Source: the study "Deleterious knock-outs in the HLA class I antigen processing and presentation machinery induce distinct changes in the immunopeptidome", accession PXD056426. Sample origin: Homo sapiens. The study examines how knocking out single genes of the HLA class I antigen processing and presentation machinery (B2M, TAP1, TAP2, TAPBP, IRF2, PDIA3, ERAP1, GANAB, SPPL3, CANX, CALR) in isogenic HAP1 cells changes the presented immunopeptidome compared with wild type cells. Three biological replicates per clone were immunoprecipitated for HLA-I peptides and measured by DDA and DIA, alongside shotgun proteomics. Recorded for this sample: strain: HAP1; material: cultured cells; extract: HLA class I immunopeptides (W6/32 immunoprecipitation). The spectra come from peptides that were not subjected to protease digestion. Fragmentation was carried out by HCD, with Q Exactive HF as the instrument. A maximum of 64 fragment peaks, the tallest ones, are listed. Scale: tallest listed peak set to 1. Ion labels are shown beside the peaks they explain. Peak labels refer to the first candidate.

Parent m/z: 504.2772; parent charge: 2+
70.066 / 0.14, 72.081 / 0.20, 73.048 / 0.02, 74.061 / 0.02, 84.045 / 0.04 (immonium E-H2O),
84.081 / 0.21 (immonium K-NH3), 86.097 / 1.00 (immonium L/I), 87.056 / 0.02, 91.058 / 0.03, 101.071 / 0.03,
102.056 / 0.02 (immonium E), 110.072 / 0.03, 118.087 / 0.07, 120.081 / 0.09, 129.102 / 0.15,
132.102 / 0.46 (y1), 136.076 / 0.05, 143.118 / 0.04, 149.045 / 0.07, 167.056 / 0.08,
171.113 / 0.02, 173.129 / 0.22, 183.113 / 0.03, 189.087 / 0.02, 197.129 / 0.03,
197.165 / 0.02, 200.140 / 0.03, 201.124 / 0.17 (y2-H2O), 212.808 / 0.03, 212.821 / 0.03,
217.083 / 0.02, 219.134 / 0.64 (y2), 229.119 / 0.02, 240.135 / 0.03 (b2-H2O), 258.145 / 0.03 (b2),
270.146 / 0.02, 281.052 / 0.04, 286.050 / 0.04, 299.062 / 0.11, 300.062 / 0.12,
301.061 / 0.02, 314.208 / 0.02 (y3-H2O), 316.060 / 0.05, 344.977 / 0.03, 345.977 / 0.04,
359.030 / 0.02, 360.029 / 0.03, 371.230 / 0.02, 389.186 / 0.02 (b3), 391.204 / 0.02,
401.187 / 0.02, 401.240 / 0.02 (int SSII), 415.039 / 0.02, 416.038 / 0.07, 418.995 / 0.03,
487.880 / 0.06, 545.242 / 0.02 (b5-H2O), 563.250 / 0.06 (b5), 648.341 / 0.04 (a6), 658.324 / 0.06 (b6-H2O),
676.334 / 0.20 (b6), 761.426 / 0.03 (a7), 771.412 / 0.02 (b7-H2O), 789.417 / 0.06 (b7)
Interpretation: KEMSSIISL
Probability: 0.99
Elemental formula: C43H78N10O15S
Monoisotopic mass: 1006.5369 Da
Share of listed intensity explained: 58%
From protein: Centromere protein F (CENPF, P49454)
Species: Homo sapiens
Neutral mass: 1006.540 Da